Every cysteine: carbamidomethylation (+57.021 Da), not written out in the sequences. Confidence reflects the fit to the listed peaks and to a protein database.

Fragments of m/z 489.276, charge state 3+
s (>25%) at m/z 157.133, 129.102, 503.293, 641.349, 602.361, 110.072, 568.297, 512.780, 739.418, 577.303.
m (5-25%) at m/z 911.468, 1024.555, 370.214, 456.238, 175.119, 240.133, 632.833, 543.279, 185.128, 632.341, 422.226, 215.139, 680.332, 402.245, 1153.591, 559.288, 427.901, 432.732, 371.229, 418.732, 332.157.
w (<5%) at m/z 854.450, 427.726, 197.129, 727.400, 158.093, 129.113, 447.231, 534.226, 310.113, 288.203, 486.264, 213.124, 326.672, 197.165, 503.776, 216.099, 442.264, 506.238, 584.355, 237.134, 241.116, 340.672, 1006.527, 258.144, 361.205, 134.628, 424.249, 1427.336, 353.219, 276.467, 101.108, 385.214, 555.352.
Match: AIKELGDHVTNLR
Probability correct: 0.99
Other contenders: n/a
Formula: C63H108N20O20
Calculated mass: 1464.8049 Da
Matched intensity: 80%
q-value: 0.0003
Organism: Homo sapiens
Residues the ladder does not order: A1-I2
What each peak is:
y1	175.119
y2	288.203
y3	402.245
y4	503.293
y5	602.361
y6	739.418
y6++	370.214
y7	854.450
y7++	427.726
y8	911.468
y8++	456.238
y9	1024.555
y9++	512.780
y10	1153.591
y10++	577.303
y11++	641.349
y11+++	427.901
b2	185.128
b4	442.264
b5	555.352
b7	727.400
b8++	432.732
y1-NH3	158.093
y3-NH3	385.214
y4-NH3	486.264
y5-H2O	584.355
y6-H2O++	361.205
y8-H2O++	447.231
y9-H2O++	503.776
y10-H2O++	568.297
y11-H2O++	632.341
y11-NH3++	632.833
b4-H2O	424.249
b4-NH3++	213.124
a2	157.133
int. TN	216.099
int. HV	237.134
int. KE-H2O	240.133
int. KE	258.144
int. GDH	310.113
int. IKE-H2O	353.219
int. IKE	371.229
Imm-K	101.108
Imm-H	110.072
Imm-R	129.113

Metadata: The origin of the sample is Homo sapiens. Experimental condition: run type: fraction series; material: kidney cortex biopsy, pooled; fraction: gel slice 04. The protease used was trypsin. Instrument | Q Exactive HF.